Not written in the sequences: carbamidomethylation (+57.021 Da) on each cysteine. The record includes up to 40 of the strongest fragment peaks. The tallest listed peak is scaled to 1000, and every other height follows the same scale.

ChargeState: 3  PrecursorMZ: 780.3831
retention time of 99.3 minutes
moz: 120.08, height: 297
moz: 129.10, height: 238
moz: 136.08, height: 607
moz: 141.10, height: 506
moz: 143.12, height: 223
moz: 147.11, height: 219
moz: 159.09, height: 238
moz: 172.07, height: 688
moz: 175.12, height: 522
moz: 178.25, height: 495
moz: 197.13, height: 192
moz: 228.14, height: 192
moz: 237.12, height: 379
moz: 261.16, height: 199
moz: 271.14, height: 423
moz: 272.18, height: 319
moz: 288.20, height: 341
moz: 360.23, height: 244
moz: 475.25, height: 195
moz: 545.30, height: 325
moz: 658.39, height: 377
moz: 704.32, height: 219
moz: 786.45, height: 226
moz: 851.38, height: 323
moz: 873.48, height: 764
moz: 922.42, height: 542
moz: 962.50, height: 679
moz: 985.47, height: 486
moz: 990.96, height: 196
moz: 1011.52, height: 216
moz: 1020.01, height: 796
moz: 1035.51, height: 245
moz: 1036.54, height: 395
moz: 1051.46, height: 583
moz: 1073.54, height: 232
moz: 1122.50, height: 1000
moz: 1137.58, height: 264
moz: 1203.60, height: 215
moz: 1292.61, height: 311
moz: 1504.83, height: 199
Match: GNVVAGTVVQITDNEVMVDVGGK, carrying a potassium ion in place of a proton (+37.956 Da) at an undetermined site, probability 0.40
Measured neutral mass: 2338.127 Da
Annotation:
  129.10 y1-H2O
  147.11 y1
  172.07 b2
  261.16 y3
  271.14 b3
  360.23 y4
  475.25 y5
  985.47 y19++
  1292.61 b13

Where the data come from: Sample: Moorella thermoacetica ATCC 39073. Sample details: strain: ATCC 39073. Proteolysis: trypsin. Spectra were recorded on Orbitrap Fusion Lumos using HCD fragmentation.